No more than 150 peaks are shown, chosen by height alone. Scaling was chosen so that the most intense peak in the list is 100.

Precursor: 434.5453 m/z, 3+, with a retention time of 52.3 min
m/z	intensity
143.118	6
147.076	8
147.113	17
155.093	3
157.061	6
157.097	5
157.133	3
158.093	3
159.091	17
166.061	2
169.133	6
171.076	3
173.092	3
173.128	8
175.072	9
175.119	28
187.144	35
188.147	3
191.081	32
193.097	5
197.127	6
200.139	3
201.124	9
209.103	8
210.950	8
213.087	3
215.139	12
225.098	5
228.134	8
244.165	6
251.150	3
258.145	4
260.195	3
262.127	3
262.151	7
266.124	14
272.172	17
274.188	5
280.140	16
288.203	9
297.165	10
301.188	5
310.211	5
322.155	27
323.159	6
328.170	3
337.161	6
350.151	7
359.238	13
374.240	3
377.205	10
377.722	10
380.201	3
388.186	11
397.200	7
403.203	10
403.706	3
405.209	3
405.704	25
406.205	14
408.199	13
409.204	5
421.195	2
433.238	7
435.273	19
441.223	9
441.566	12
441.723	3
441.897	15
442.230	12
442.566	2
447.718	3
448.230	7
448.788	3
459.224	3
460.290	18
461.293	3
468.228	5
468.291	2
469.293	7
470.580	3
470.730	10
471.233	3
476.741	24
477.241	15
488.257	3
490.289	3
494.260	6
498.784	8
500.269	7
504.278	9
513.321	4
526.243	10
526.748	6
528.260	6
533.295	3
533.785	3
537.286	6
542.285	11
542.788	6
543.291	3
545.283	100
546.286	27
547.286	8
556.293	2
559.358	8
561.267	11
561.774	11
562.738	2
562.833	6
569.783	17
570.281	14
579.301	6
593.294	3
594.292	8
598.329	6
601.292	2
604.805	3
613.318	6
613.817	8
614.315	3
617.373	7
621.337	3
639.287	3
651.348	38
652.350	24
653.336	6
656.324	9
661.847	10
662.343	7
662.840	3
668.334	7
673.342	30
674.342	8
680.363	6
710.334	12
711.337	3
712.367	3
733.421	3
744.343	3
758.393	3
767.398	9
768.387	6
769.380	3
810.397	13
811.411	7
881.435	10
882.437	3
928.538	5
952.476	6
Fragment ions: 175.119 y1; 262.151 y2; 448.230 y3; 545.283 y4; 673.342 y5; 810.397 y6; 405.704 y6++; 881.435 y7; 441.223 y7++; 952.476 y8; 476.741 y8++; 569.783 y9++; 350.151 b2; 158.093 y1-NH3; 528.260 y4-NH3; 328.170 y5-H2O++; 468.228 y8-NH3++; 561.267 y9-NH3++; 322.155 a2; 280.140 int(AAH); 337.161 int(AHQ); 408.199 int(AAHQ); 159.091 immonium W; 323.159 a2 M+1; 406.205 y6++ M+1; 409.204 int(AAHQ) M+1; 441.723 y7++ M+1; 477.241 y8++ M+1; 546.286 y4 M+1; 547.286 y4 M+2; 570.281 y9++ M+1; 674.342 y5 M+1; 882.437 y7 M+1
Interpretation: YWAAHQPWSR
Match confidence: confident
Formula: C62H80N18O14; Calculated mass: 1300.6101 Da; Explained intensity: 37%; Bond coverage: 9 of 9; From protein: Bone marrow proteoglycan (PRG2, P13727); Organism: Homo sapiens; Neutral mass: 1300.614 Da

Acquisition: The sample was sourced from Homo sapiens. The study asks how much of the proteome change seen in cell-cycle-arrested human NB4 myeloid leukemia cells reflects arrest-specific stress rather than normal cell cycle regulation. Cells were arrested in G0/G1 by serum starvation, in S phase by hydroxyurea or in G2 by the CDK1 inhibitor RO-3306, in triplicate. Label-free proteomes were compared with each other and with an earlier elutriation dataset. The sample: strain: NB4; material: cells; medium: RPMI-1640; method: label-free nanoLC-MS/MS, Q Exactive, Top10 HCD. Fragmentation by HCD.